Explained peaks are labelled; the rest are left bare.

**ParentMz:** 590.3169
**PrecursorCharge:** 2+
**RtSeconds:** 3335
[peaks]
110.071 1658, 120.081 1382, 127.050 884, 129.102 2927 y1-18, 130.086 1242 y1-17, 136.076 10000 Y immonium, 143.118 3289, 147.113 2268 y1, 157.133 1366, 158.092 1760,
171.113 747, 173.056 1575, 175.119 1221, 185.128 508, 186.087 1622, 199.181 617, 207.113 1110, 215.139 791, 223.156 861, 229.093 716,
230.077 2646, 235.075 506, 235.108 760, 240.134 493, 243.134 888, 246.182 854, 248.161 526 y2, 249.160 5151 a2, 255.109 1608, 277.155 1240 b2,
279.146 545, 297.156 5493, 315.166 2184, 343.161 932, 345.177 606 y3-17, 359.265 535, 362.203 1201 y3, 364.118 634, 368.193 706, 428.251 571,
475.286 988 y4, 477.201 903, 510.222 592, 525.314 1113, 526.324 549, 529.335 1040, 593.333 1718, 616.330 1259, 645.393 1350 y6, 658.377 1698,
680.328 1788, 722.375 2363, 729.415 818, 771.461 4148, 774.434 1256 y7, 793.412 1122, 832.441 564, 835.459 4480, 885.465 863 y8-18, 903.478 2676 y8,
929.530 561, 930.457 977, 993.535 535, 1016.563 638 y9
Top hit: YLEEGLLNTK
ID confidence: 99%
Modified residues: none; Chemical formula: C53H86N12O18; Theoretical neutral mass: 1178.6183 Da; Bonds covered: 8 of 9; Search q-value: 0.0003; Measured neutral mass: 1178.619 Da
Probably mixed in: GDGILESM(+15.99)IVK, 2+, precursor 589.31. Ions: b2 173.056, b3 230.077, y2 246.182, b4 343.161, y3 359.265, y5 593.333, y6 722.375, y7 835.459

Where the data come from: The sample was digested using trypsin. The spectra come from Orbitrap Exploris 480, and fragmentation was by HCD.